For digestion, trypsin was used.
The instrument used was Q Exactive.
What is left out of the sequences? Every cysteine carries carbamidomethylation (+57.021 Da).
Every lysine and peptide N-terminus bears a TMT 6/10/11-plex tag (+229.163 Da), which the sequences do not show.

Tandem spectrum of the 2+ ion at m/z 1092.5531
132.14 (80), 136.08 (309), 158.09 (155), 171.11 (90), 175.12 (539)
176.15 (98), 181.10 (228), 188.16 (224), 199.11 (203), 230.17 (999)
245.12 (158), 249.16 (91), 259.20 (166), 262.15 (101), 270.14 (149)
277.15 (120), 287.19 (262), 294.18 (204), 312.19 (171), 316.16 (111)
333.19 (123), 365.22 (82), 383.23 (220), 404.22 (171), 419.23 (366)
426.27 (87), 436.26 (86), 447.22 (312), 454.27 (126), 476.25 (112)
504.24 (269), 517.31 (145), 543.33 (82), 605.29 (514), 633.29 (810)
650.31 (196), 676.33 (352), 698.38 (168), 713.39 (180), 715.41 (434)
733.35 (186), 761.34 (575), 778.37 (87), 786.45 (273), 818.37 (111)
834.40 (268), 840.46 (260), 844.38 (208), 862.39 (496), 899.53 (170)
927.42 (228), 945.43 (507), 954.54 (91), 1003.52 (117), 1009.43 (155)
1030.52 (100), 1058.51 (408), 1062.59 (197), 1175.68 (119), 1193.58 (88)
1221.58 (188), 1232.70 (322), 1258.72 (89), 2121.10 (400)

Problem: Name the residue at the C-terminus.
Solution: The residue is arginine (R).

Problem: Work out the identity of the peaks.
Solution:
175.12: y1 +R
262.15: y2 +S
333.19: y3 +A
404.22: y4 +A
517.31: y5 +L
715.41: y7 +PT
786.45: y8 +A
899.53: y9 +L
1062.59: y10 +Y
1175.68: y11 +I
287.19: b1 +G
447.22: b2 +C
504.24: b3 +G
633.29: b4 +E
761.34: b5 +Q
862.39: b6 +T
1009.43: b7 +M(ox)
158.09: y1-NH3
245.12: y2-NH3
316.16: y3-NH3
698.38: y7-NH3
1258.72: y12-CH4SO
844.38: b6-H2O
945.43: b7-CH4SO
1058.51: b8-CH4SO
1221.58: b9-CH4SO
259.20: a1
419.23: a2
476.25: a3
605.29: a4
733.35: a5
834.40: a6
181.10: internal PT-H2O
199.11: internal PT
249.16: internal IY-CO
270.14: internal APT
277.15: internal IY
294.18: internal PTL-H2O
312.19: internal PTL
383.23: internal LAPT
454.27: internal PTLAA
136.08: Imm-Y
230.17: tag ion

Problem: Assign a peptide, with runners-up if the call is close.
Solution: GCGEQTM(ox)IYLAPTLAASR 99%

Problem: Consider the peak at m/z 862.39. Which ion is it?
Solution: The ion observed at m/z 862.39 is b6. It represents the first 6 residues (GCGEQT), charge 1+.

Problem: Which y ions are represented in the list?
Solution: y1, y2, y3, y4, y5, y7, y8, y9, y10 and y11.

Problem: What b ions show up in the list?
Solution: b1, b2, b3, b4, b5, b6 and b7.